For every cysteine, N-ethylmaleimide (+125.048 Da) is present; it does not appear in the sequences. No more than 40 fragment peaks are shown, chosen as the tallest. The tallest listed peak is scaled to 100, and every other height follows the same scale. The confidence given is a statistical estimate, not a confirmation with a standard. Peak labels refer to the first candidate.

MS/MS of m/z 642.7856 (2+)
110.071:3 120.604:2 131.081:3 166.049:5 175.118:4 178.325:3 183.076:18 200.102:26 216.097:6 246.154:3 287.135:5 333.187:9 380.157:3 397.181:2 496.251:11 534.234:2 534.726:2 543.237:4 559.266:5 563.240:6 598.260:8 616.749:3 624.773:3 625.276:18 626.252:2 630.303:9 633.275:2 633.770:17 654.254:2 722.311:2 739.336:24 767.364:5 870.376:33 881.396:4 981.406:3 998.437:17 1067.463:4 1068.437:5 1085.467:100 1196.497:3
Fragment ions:
* 175.118 = y1
* 183.076 = b2-NH3
* 200.102 = b2
* 216.097 = int(QS)
* 246.154 = y2
* 287.135 = b3
* 333.187 = y3
* 397.181 = b4-H2O
* 496.251 = y4
* 534.234 = y9-H2O²⁺
* 534.726 = y9-NH3²⁺
* 543.237 = y9²⁺
* 598.260 = y10-H2O²⁺
* 722.311 = y6-NH3
* 739.336 = y6
* 870.376 = y7
* 981.406 = y8-NH3
* 998.437 = y8
* 1067.463 = y9-H2O
* 1068.437 = y9-NH3
* 1085.467 = y9
* 1196.497 = y10-NH3
Peptide call: AQSQMNEYSAR
Probability: 99%
PTMs: none; Molecular formula: C51H81N17O20S; Error: +0.2 ppm; Matched intensity: 76%; Cleavages seen: 8 of 10; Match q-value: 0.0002; Stretches of unproven order: A1-Q2, N6-E7

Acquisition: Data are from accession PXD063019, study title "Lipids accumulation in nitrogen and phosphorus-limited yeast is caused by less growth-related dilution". Organisms in this study: Yarrowia lipolytica and Rhodotorula toruloides. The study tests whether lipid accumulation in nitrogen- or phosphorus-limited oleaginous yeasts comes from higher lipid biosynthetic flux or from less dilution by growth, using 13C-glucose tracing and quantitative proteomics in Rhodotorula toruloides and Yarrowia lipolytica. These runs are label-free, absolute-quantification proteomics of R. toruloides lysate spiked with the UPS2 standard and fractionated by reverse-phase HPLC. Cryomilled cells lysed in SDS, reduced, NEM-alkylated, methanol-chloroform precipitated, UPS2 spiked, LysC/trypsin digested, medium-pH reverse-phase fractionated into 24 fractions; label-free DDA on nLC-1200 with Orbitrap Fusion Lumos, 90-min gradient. Sample conditions: strain: IFO0880; material: cells; method: label-free data-dependent acquisition, Orbitrap Fusion Lumos. Protease used: trypsin. Fragmentation method: HCD.